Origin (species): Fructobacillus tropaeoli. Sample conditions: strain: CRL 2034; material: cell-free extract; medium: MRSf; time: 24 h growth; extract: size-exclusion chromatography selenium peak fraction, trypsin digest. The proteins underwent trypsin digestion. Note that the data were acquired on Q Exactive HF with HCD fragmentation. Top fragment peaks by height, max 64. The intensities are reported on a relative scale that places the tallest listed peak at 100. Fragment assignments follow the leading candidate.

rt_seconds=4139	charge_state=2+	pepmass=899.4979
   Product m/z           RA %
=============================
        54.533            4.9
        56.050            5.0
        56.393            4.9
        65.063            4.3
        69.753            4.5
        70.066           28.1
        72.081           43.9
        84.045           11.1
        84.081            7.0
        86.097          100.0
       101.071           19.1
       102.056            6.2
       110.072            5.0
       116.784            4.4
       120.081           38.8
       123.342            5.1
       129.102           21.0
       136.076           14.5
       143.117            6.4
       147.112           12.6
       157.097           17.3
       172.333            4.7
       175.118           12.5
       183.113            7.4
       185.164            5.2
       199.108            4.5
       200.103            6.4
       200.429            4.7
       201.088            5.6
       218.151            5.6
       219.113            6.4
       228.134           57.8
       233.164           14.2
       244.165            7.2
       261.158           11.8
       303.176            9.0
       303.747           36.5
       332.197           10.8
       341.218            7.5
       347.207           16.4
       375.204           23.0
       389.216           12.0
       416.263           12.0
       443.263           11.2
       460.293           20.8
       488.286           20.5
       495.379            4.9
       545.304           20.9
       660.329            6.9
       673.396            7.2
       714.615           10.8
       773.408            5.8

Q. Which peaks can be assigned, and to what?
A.
y1: 175.118
y2: 303.176
y3: 416.263
y4: 545.304
y5: 660.329
y6: 773.408
b2: 157.097
b3: 228.134
b4: 375.204
b5: 488.286
a2: 129.102
a4: 347.207
a5: 460.293
internal AF: 219.113
internal FL-CO: 233.164
internal FL: 261.158
internal AFL: 332.197
immonium V: 72.081
immonium E-H2O: 84.045
immonium L/I: 86.097
immonium Q: 101.071
immonium E: 102.056
immonium H: 110.072
immonium F: 120.081

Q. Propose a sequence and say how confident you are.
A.
1. GVAFLISSHLLDELQR	99%

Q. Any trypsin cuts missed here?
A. Missed cleavages: none.

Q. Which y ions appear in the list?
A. y1, y2, y3, y4, y5 and y6.

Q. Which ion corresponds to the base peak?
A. Peak at m/z 86.097, assigned immonium L/I: the immonium ion of leucine or isoleucine.

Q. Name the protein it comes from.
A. ABC transporter ATP-binding protein (FTRO_0070210, A0A3F3HC81), residues 181 to 196.